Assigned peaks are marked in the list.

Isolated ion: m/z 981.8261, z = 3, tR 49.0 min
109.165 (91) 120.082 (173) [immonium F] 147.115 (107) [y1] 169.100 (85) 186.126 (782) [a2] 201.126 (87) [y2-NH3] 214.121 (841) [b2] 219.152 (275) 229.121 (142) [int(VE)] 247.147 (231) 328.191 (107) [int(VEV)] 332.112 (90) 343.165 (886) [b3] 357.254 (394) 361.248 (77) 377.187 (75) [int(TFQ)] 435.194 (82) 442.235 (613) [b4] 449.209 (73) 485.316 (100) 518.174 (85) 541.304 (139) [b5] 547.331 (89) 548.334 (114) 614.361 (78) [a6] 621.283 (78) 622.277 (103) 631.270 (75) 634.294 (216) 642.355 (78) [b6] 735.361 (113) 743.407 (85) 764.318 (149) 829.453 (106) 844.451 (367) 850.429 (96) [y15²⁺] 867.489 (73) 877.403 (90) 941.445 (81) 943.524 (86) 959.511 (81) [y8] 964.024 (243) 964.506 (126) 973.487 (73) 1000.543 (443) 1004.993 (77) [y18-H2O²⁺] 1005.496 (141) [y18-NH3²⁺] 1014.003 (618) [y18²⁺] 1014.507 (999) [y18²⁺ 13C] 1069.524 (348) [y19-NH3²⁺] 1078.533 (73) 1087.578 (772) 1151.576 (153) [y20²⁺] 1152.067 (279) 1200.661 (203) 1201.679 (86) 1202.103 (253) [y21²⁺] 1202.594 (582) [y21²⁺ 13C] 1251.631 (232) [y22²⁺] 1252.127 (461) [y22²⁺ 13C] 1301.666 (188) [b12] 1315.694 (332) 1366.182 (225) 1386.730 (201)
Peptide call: NVEVVTFQPTEGPDDLDKHYQEALAK, probability 99%
Monoisotopic mass: 2942.4298 Da | Precursor mass error: +9.1 ppm | Intensity explained: 56% | Cleavages seen: 10 of 25 | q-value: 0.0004 | Observed mass: 2942.456 Da

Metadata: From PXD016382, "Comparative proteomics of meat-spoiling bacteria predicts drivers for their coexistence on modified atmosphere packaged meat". Recorded for this sample: material: bacterial cells; medium: meat simulation medium; time: exponential growth phase. Proteins were digested with trypsin. Instrument: Q Exactive HF-X; fragmentation: HCD.